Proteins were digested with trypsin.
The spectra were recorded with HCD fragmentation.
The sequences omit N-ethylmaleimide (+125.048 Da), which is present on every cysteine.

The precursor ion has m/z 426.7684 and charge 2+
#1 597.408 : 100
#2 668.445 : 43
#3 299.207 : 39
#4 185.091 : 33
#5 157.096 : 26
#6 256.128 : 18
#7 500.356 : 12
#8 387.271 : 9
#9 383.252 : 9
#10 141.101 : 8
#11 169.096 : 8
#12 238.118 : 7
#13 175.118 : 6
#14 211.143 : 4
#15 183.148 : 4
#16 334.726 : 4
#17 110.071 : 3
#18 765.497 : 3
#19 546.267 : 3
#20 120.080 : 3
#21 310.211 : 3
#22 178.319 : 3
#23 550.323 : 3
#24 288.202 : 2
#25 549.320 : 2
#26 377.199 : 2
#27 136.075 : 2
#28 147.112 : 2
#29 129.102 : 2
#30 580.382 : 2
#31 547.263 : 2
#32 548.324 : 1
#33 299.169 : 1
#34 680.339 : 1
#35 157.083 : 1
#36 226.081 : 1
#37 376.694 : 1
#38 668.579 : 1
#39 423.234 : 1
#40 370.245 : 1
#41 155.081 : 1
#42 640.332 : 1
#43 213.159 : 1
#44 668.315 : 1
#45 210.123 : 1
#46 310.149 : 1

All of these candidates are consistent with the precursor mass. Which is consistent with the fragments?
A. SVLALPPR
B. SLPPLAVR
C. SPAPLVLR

C = SPAPLVLR. Compare the matched b and y ions: 3 for A, 3 for B and 12 for C.

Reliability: 99%
Fragment annotation: 175.118 (y1), 288.202 (y2), 387.271 (y3), 500.356 (y4), 597.408 (y5), 299.207 (y5++), 668.445 (y6), 334.726 (y6++), 765.497 (y7), 383.252 (y7++), 185.091 (b2), 256.128 (b3), 370.245 (y3-NH3), 580.382 (y5-NH3), 238.118 (b3-H2O), 157.096 (a2), 141.101 (internal-PA-CO), 169.096 (internal-PA), 183.148 (internal-PL-CO), 211.143 (internal-PL), 213.159 (internal-LV), 310.211 (internal-PLV)